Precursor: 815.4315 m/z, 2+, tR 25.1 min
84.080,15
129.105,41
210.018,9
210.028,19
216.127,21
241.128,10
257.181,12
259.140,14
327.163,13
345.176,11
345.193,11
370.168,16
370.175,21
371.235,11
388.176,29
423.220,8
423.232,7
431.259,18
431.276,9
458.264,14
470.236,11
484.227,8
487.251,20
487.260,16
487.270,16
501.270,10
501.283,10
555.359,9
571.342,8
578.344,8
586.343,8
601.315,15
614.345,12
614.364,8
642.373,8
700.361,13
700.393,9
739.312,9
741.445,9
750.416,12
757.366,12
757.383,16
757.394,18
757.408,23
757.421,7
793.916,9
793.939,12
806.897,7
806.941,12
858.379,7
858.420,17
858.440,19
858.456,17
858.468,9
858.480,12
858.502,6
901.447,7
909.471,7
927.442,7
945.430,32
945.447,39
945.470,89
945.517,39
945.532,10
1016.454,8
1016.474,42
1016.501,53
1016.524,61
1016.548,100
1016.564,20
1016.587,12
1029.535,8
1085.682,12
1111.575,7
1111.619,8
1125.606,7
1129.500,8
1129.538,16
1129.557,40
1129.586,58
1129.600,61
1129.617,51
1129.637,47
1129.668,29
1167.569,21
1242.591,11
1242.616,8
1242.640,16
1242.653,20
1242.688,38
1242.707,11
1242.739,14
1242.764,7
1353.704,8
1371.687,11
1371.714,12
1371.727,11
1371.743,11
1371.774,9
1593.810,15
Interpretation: (carb)-SKEILASTGVNPNTR 0.80; alternatively other 0.20
Measured neutral mass: 1628.848 Da
Annotation:
mz,ion
84.080,imm K-NH3
241.128,b2-H2O
259.140,b2
345.176,internal STGV
370.175,b3-H2O
388.176,b3
470.236,y4-NH3
487.260,y4
501.270,b4
601.315,y5
614.345,b5
700.361,y6
750.416,y14²⁺
757.394,y7
858.440,y8
945.470,y9
1016.501,y10
1111.575,y11-H2O
1125.606,b11-H2O
1129.600,y11
1242.688,y12
1353.704,y13-H2O
1371.727,y13

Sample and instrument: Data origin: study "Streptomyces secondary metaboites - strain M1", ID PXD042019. The sample analysed here came from Streptomyces globisporus. Sample conditions: strain: M1 (rhizosphere isolate); material: mycelium (intracellular proteins); time: 3 days; extract: tryptic/Lys-C peptides of TCA-precipitated protein. The protease here was trypsin. Analysis was carried out on TripleTOF 5600.